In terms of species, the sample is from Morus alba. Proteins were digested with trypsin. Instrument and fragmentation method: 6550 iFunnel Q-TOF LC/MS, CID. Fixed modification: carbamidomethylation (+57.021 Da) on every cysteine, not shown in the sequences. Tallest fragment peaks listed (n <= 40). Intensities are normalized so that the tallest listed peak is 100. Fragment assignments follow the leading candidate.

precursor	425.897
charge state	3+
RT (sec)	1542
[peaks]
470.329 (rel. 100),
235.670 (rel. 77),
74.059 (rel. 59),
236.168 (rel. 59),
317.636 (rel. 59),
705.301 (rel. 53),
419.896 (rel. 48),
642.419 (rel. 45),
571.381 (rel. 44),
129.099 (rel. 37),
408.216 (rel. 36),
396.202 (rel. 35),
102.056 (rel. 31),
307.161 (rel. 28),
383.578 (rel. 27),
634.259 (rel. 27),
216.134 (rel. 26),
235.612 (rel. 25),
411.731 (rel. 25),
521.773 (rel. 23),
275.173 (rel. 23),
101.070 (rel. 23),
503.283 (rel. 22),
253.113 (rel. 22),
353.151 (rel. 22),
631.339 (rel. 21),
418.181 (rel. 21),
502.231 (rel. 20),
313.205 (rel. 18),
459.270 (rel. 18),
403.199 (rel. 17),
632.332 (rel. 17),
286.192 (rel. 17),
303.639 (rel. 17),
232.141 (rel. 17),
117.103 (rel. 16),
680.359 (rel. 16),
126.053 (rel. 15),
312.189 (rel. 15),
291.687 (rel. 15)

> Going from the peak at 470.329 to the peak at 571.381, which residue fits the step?
The residue mass of threonine (T) is 101.048, which matches the gap of 101.052.

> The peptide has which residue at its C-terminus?
K, that is, lysine.

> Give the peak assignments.
74.059 y1^2+ | 470.329 y4 | 235.670 y4^2+ | 571.381 y5 | 286.192 y5^2+ | 642.419 y6 | 216.134 b2 | 253.113 b5^2+ | 634.259 b6 | 317.636 b6^2+ | 705.301 b7 | 353.151 b7^2+ | 313.205 y6-NH3^2+ | 521.773 y10-H2O^2+ | 419.896 precursor-H2O^3+ | 312.189 int(TPL)

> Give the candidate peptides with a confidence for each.
1. SKDSSEATPLLK (confident)